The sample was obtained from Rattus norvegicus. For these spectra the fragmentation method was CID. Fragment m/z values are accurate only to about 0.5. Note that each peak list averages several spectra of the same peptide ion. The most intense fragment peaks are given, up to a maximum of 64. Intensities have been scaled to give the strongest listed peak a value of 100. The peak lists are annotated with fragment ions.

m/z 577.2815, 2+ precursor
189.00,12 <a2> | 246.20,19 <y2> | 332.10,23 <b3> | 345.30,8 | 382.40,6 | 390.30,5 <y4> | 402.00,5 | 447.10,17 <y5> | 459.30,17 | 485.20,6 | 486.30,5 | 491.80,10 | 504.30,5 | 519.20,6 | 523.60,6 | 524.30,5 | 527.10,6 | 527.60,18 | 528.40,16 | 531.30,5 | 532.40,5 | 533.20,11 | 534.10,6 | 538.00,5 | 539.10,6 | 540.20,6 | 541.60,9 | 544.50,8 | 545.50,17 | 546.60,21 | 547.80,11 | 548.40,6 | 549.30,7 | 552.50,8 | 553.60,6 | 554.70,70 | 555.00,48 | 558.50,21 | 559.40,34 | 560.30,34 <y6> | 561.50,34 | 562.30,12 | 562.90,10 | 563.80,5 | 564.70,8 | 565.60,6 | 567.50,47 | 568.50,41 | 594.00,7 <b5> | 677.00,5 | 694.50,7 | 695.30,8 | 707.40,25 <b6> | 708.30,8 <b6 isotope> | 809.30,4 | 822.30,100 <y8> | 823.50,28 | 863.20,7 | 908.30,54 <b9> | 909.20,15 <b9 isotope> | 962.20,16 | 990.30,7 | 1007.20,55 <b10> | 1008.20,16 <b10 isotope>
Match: ICDFDLGSGVK (0.98)
Chemical formula: C50H80N12O17S; Calculated monoisotopic mass: 1152.5485 Da; Matched intensity: 36%; Backbone bonds with an ion: 6 of 10; From protein: MAP kinase-interacting serine/threonine-protein kinase 1 (Mknk1, Q4G050); Protein positions: 177-187; Taxon: Rattus norvegicus; Stretches of unproven order: I1-D3, F4-D5, S8-G9